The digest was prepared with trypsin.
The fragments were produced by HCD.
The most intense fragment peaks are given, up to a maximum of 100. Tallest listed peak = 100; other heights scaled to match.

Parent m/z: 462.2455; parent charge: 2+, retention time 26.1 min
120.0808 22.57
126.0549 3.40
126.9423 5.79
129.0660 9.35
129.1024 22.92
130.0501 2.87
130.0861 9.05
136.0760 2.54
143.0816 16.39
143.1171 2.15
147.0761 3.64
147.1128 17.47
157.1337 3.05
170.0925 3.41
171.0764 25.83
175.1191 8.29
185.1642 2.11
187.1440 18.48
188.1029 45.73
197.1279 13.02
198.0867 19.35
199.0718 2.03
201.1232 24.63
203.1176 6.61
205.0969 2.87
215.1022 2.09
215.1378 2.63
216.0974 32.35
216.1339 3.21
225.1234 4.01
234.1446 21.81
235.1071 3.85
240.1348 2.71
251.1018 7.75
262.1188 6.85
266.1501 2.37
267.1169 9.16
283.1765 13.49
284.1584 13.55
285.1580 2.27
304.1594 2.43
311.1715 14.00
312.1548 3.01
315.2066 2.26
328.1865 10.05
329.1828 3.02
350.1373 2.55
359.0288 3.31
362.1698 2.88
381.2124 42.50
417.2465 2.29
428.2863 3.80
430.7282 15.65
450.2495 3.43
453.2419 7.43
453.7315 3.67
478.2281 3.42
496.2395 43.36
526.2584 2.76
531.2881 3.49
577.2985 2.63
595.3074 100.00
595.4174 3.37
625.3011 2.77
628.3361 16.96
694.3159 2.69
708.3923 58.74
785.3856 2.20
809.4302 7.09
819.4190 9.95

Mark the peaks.
* 147.1128 = y1+ +K
* 234.1446 = y2+ +S
* 381.2124 = y3+ +F
* 496.2395 = y4+ +D
* 595.3074 = y5+ +V
* 708.3923 = y6+ +I
* 216.0974 = b2+ +NT
* 329.1828 = b3+ +I
* 129.1024 = y1-H2O+
* 130.0861 = y1-NH3+
* 216.1339 = y2-H2O+
* 478.2281 = y4-H2O+
* 577.2985 = y5-H2O+
* 198.0867 = b2-H2O+
* 199.0718 = b2-NH3+
* 311.1715 = b3-H2O+
* 312.1548 = b3-NH3+
* 188.1029 = a2+
* 453.2419 = precursor-H2O++
* 453.7315 = precursor-NH3++
* 187.1440 = TI-CO internal
* 197.1279 = TI-H2O internal
* 215.1022 = VD internal
* 215.1378 = TI internal
* 235.1071 = FS internal
* 328.1865 = IVD internal
* 350.1373 = DFS internal
* 362.1698 = VDF internal
* 120.0808 = F immonium

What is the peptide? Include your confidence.
1. NTIVDFSK	99%

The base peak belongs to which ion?
The peak at m/z 595.3074 is y5+: the last 5 residues (VDFSK), charge 1+.

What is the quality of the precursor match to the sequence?
Compared with the calculated m/z (462.2453), the error amounts to +0.5 ppm.

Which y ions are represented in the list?
y1, y2, y3, y4, y5 and y6.